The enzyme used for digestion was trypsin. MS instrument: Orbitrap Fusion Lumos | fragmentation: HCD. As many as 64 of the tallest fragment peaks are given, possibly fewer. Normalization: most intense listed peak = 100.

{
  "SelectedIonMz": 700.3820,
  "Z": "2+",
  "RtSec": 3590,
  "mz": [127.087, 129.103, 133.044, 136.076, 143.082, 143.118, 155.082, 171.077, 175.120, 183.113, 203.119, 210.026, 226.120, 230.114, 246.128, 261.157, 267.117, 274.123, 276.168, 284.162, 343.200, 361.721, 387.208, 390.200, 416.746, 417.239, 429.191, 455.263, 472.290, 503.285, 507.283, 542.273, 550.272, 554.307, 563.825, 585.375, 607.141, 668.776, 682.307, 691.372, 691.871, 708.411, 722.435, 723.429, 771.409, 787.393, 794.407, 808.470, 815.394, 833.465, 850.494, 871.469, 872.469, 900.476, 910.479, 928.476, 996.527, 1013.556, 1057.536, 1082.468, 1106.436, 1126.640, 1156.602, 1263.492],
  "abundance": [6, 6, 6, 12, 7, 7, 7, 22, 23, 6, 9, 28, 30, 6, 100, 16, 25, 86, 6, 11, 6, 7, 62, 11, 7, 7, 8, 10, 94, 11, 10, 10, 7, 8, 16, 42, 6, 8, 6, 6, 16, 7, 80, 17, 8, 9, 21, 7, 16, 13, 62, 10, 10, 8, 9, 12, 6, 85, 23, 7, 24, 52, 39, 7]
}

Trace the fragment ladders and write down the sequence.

The neutral mass of the precursor (m/z 700.3820, 2+) is 1398.749 Da.

y series read C-terminus first; origin at water plus a proton (19.018):
y1 175.120: +156.102 = R
y2 276.168: +101.048 = T
y4 472.290: +196.122 = a gap that fits P + V (order open)
y5 585.375: +113.085 = L/I
y6 722.435: +137.060 = H
y7 850.494: +128.059 = Q
y8 1013.556: +163.062 = Y
y9 1126.640: +113.084 = L/I
Delta mass, final y ion to intact peptide (MH+): 273.12 = a gap that fits C(+57.02) + L/I, or S + W (order open)

Beginning at a proton (1.007), read the b ions from the N-terminus:
b2 274.123: +273.116 = a gap that fits C(+57.02) + L/I, or S + W (order open)
b3 387.208: +113.085 = L/I
b4 550.272: +163.064 = Y
b6 815.394: +265.122 = a gap that fits H + Q (order open)
b7 928.476: +113.082 = L/I

Partial sequence: <273.116>LYQHL<196.122>TR. I and L are not distinguished.

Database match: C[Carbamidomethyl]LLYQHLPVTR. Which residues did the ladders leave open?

273.116: C[Carbamidomethyl]L, 273.115 by calculation
196.122: PV, 196.121 by calculation
Peptide mass: 1398.744 Da (calculated).

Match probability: 99%
Fragment annotation: 133.044 [a1], 136.076 [Imm-Y], 175.120 [y1], 246.128 [a2], 274.123 [b2], 276.168 [y2], 361.721 [y6(2+)], 387.208 [b3], 416.746 [y7-H2O(2+)], 417.239 [y7-NH3(2+)], 429.191 [internal-YQH], 455.263 [y4-NH3], 472.290 [y4], 507.283 [y8(2+)], 542.273 [internal-LYQH], 550.272 [b4], 563.825 [y9(2+)], 585.375 [y5], 691.372 [prec-H2O(2+)], 691.871 [prec-NH3(2+)], 722.435 [y6], 787.393 [a6], 815.394 [b6], 833.465 [y7-NH3], 850.494 [y7], 900.476 [a7], 928.476 [b7], 996.527 [y8-NH3], 1013.556 [y8], 1126.640 [y9]